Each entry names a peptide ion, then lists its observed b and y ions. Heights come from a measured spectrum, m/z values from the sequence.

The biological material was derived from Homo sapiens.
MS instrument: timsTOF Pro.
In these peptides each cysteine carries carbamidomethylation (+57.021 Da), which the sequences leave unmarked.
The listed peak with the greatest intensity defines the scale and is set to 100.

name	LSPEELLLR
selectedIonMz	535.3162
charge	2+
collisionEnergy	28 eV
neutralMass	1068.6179
#mass;rel_int [%];label
201.123;49;b2
401.287;36;y3
514.371;82;y4
556.261;50;b5
643.414;100;y5
772.456;59;y6
869.509;65;y7
956.541;11;y8

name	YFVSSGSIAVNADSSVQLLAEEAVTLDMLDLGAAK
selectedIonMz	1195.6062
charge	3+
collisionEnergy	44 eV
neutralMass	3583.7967
#mass;rel_int [%];label
218.150;49;y2
346.208;20;y4
459.293;42;y5
574.305;77;y11(2+)
574.320;30;y6
584.271;11;b5
687.404;19;y7
728.325;52;b7
841.409;64;b8
912.446;28;b9
933.471;43;y9
1011.515;23;b10
1046.555;23;y10
1147.603;100;y11
1196.595;11;b12
1230.630;60;y24(2+)
1246.671;46;y12
1287.652;45;y25(2+)
1311.622;35;b13
1317.708;49;y13
1337.186;34;y26(2+)
1372.705;32;y27(2+)
1446.751;22;y14
1485.686;19;b15
1575.793;19;y15
1584.754;27;b16
1646.831;29;y16

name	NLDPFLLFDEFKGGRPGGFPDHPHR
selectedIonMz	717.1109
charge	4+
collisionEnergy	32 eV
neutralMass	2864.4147
#mass;rel_int [%];label
228.134;90;b2
343.161;59;b3
409.231;69;y3
546.290;59;y4
587.282;24;b5
693.842;100;y13(2+)
700.366;24;b6
757.890;14;y14(2+)
797.401;39;b14(2+)
875.452;51;b15(2+)
895.945;67;y16(2+)
953.459;23;y17(2+)
1019.481;41;y9
1026.993;53;y18(2+)
1083.535;36;y19(2+)
1116.533;39;y10
1140.077;13;y20(2+)
1213.611;33;y21(2+)
1351.657;35;b11

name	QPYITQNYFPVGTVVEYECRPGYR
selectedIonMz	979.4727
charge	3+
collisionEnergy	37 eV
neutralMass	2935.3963
#mass;rel_int [%];label
469.219;66;y7(2+)
502.266;35;b4
603.314;39;b5
714.340;19;y11(2+)
845.415;19;b7
891.436;100;y15(2+)
964.970;21;y16(2+)
1046.501;9;y17(2+)
1103.523;20;y18(2+)
1167.552;27;y19(2+)
1218.076;22;y20(2+)
1252.600;40;b10
1274.618;21;y21(2+)
1356.150;59;y22(2+)

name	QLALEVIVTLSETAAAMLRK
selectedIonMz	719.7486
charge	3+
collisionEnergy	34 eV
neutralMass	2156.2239
#mass;rel_int [%];label
313.187;38;b3
416.298;13;y3
539.290;57;y10(2+)
547.338;35;y4
555.314;92;b5
618.376;98;y5
646.356;100;y12(2+)
689.413;78;y6
695.890;76;y13(2+)
752.432;81;y14(2+)
760.450;24;y7
767.466;78;b7
801.966;79;y15(2+)
861.497;51;y8
866.487;73;y16(2+)
923.029;45;y17(2+)
958.548;43;y18(2+)
967.582;27;b9
990.540;24;y9
1015.090;63;y19(2+)
1077.572;10;y10
1291.704;66;y12

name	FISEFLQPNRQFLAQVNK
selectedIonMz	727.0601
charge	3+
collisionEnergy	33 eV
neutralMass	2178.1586
#mass;rel_int [%];label
261.156;46;y2
261.160;100;b2
910.478;64;b15(2+)
916.494;71;y15(2+)
960.010;57;y16(2+)

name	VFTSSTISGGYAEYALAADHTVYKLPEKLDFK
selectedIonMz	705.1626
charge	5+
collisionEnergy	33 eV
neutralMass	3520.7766
#mass;rel_int [%];label
294.181;62;y2
409.208;22;y3
435.224;47;b4
495.287;22;y8(2+)
522.256;9;b5
522.292;60;y4
650.387;57;y5
736.388;43;b7
779.430;100;y6
866.967;18;y14(2+)
876.483;71;y7
902.486;34;y15(2+)
937.463;25;b10
938.004;43;y16(2+)
989.567;12;y8
994.546;62;y17(2+)
1030.065;72;y18(2+)
1111.596;97;y19(2+)
1117.662;20;y9
1211.636;58;y21(2+)
1393.705;52;y25(2+)

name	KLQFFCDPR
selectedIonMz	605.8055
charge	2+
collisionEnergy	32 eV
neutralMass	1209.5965
#mass;rel_int [%];label
272.172;100;y2
370.245;36;b3
387.199;35;y3
517.313;38;b4
547.229;19;y4
694.298;39;y5
841.366;45;y6
939.439;20;b7
969.425;33;y7
1082.509;15;y8